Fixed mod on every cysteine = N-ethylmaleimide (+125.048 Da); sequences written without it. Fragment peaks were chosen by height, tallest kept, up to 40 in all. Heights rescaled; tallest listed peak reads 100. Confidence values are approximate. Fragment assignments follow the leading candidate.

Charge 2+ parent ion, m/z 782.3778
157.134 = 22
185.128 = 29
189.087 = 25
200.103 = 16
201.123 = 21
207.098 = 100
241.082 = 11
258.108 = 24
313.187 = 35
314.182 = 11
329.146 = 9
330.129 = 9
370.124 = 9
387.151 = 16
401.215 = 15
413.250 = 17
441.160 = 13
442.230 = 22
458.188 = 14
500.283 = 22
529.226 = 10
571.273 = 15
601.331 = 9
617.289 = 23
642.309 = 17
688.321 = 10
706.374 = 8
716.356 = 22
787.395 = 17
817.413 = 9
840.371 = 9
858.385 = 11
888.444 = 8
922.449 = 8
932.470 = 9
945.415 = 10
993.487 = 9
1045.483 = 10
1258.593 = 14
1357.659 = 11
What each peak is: 207.098 (y2 +TS), 706.374 (y6), 922.449 (y8 +SE), 993.487 (y9 +A), 185.128 (b2 +LA), 313.187 (b3 +Q), 442.230 (b4 +E), 571.273 (b5 +E), 642.309 (b6 +A), 858.385 (b8 +SE), 945.415 (b9 +S), 1258.593 (b11 +K[GG]A), 1357.659 (b12 +V), 189.087 (y2-H2O), 601.331 (y5-H2O), 817.413 (y7-H2O), 617.289 (y11-H2O++), 840.371 (b8-H2O), 157.134 (a2), 200.103 (internal AQ), 201.123 (internal VT), 258.108 (internal QE), 314.182 (internal K[GG]A), 329.146 (internal AQE), 330.129 (internal EEA), 387.151 (internal QEE), 401.215 (internal SK[GG]A), 413.250 (internal K[GG]AV), 458.188 (internal AQEE), 500.283 (internal SK[GG]AV)
Peptide call: LAQEEASESK[GG]AVTS (confidence 99%)
Formula: C63H106N18O28
Mass error: -0.9 ppm
Protein match: Ankyrin repeat domain-containing protein (C18F10.7, Q18099)
Measured neutral mass: 1562.741 Da
Residues whose order the peaks leave open: L1-A2, S7-E8, K10-A11, T13-S14

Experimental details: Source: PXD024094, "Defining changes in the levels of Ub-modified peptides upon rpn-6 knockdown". The sample originates from Caenorhabditis elegans. Sample details: material: whole worms; genotype: wild type; time: day 5 of adulthood; extract: diGly (K-ε-GG) peptide enrichment; treatment: rpn-6 RNAi. The digest was prepared with trypsin. The instrument was Q Exactive HF, and the fragmentation method was HCD.